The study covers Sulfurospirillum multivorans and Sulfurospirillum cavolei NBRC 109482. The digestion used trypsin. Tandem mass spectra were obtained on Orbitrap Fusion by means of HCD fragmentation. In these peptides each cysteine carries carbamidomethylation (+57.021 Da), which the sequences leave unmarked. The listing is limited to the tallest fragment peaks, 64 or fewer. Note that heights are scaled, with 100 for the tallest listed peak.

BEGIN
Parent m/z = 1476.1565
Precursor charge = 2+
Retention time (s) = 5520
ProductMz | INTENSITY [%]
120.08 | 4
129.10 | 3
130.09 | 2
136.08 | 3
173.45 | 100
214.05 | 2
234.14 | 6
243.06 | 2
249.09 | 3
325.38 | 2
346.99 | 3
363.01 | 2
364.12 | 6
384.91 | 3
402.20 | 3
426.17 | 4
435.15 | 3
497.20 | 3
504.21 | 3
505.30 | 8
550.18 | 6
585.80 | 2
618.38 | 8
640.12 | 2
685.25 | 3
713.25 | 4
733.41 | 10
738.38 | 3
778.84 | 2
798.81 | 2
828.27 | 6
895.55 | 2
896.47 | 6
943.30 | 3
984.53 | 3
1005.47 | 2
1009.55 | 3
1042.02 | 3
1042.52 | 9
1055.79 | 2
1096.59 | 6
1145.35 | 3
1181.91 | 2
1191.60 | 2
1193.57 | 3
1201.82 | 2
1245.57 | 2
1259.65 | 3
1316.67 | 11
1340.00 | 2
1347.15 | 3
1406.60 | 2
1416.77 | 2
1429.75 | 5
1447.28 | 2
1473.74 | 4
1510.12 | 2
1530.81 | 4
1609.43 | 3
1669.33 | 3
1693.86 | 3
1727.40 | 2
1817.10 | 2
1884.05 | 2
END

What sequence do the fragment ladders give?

In neutral form, the 2+ precursor at m/z 1476.1565 has a mass of 2950.298 Da.

y series, C-terminal residue first, counted from water plus a proton (19.018):
y2 234.14: +215.12 = a gap (could be K + S, in either order)
y? 505.30: +271.16 = a gap of unknown composition
y? 618.38: +113.08 = L/I
y? 733.41: +115.03 = D
y? 896.47: +163.06 = Y
y? 1009.55: +113.08 = L/I
y? 1096.59: +87.04 = S
y? 1259.65: +163.06 = Y
y? 1316.67: +57.02 = G
y? 1429.75: +113.08 = L/I
y? 1530.81: +101.06 = T
y? 1693.86: +163.05 = Y
Step from the last y ion to MH+: 1257.45 = a gap of unknown composition

b series (read from the N-terminus; start 1.007, a proton):
b2 249.09: +248.08 = a gap (could be M(+15.99) + T, in either order)
b3 364.12: +115.03 = D
b4 435.15: +71.03 = A
b5 550.18: +115.03 = D
b6 713.25: +163.07 = Y
b7 828.27: +115.02 = D
b8 943.30: +115.03 = D
b10 1145.35: +202.05 = a gap (could be D + S, in either order)

The complement of y 1693.86 lies 113.10 from b 1145.35: L/I

These singly charged ions give only part of the sequence: (248.08 Da)DADYDD(202.05 Da)LYTLGYSLYDL(271.16 Da)(215.12 Da). I and L are not distinguished.

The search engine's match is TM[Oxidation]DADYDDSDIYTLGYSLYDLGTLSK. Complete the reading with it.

Gap 248.08 -> TM[Oxidation] (248.083)
Gap 202.05 -> SD (202.059)
Gap 271.16 -> GTL (271.153)
Gap 215.12 -> SK (215.127)
Peptide mass: 2950.295 Da (calculated).

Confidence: 0.99
Explained peaks: 129.10: y1-H2O | 130.09: y1-NH3 | 136.08: Y immonium | 234.14: y2 | 249.09: b2 | 364.12: b3 | 435.15: b4 | 505.30: y5 | 550.18: b5 | 618.38: y6 | 685.25: a6 | 713.25: b6 | 733.41: y7 | 828.27: b7 | 896.47: y8 | 943.30: b8 | 1009.55: y9 | 1096.59: y10 | 1145.35: b10 | 1259.65: y11 | 1316.67: y12 | 1429.75: y13 | 1530.81: y14 | 1693.86: y15